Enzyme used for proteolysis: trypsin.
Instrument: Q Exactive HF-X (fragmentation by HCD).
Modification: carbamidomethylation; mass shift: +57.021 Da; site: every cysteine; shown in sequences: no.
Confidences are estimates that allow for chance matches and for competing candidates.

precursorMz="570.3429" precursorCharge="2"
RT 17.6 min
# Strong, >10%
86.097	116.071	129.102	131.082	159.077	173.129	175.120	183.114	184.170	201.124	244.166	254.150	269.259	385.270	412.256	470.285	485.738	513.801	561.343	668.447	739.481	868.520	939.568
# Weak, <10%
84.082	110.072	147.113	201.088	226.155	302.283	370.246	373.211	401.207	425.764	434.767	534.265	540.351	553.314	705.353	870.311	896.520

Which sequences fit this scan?
LSAEAKKPAPK, probability 99%

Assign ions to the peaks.
84.082,imm K-17
86.097,imm L/I
129.102,y1-18
131.082,int(SA-28)
147.113,y1
159.077,int(SA)
173.129,a2
183.114,b2-18
201.088,int(AE)
201.124,b2
226.155,y2-18
244.166,y2
254.150,b3-18
370.246,y7(2+)
373.211,a4
401.207,b4
412.256,y4
425.764,y8-18(2+)
434.767,y8(2+)
470.285,y9(2+)
513.801,y10(2+)
540.351,y5
561.343,parent-18(2+)
668.447,y6
739.481,y7
868.520,y8
896.520,b9
939.568,y9

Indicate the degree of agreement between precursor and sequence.
The computed m/z is 570.3428; the error is therefore +0.2 ppm.

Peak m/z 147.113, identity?
The ion observed at m/z 147.113 is y1. It represents the last residue (K), charge 1+.

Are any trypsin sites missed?
Number missed: 1, directly after K6.